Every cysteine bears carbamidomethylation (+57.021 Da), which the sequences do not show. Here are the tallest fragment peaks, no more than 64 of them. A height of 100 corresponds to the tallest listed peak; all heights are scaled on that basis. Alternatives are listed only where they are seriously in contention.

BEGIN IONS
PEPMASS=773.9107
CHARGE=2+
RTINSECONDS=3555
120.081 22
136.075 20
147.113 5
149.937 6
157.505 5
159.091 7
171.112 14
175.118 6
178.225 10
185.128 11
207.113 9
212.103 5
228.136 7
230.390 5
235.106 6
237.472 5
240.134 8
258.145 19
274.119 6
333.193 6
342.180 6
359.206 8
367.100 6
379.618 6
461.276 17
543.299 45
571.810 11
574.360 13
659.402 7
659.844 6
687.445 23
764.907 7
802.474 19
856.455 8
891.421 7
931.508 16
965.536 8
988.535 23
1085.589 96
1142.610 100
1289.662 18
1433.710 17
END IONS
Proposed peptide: IGSFGPGEDLLYLR[Label:13C(6)15N(4)]
Match confidence: 99%
Calculated mass: 1545.8067 Da | Precursor mass error: +0.1 ppm | Share of listed intensity explained: 75% | Protein's organism: Homo sapiens | Order not shown by the fragments: I1-G2, Y12-L13
Fragment ions:
y1	185.128
y3	461.276
y4	574.360
y5	687.445
y6	802.474
y7	931.508
y8	988.535
y9	1085.589
y9++	543.299
y10	1142.610
y10++	571.810
b2	171.112
b3	258.145
b3-H2O	240.134
precursor-H2O++	764.907
internal SF-CO	207.113
internal GPG	212.103
internal SF	235.106
F immonium	120.081
Y immonium	136.075

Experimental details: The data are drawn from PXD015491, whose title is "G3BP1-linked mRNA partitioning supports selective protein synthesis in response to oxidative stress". This sample is of Homo sapiens origin. The sample: strain: PC-3; material: cells; extract: streptavidin pull-down of APEX-biotinylated proteins; silac mix: light empty-vector APEX control and heavy APEX-G3BP1. Protein digestion was performed with trypsin. Fragment spectra were generated by HCD and measured on Orbitrap Fusion Lumos.